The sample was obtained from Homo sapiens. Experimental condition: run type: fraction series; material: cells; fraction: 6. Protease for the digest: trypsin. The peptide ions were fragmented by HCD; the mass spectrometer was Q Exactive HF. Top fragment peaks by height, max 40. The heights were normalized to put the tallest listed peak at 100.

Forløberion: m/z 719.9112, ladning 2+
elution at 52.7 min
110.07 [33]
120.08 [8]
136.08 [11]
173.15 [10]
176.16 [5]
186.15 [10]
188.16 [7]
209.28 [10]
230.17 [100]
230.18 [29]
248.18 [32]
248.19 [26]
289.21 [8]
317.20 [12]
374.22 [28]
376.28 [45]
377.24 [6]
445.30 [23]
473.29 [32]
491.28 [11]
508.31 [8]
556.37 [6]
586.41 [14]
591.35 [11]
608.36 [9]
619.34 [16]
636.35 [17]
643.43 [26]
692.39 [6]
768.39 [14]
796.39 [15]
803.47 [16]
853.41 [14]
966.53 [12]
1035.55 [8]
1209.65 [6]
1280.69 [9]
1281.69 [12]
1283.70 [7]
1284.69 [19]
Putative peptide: [+229.1629]-SGVYC[+57.0215]GPLK[+229.1629] [99%]
Modifications: a TMT 6/10/11-plex tag on the N-terminus, carbamidomethylation on C5 and a TMT 6/10/11-plex tag on K9
Formula: C59[13C]8H109N13[15N]2O17S
Calculated monoisotopic mass: 1437.8056 Da
Precursor mass error: +1.6 ppm
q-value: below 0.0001
From protein: ATP-dependent RNA helicase SUPV3L1, mitochondrial (SUPV3L1, Q8IYB8)
Taxon: Homo sapiens
Order not shown by the fragments: P7-L8
Fragment matches:
230.17,whole tag
376.28,y1
473.29,b3
374.22,b2
643.43,y4
445.30,a3
636.35,b4
803.47,y5
796.39,b5
768.39,a5
586.41,y3
853.41,b6
966.53,y6
317.20,b1
136.08,imm Y
608.36,a4
289.21,a1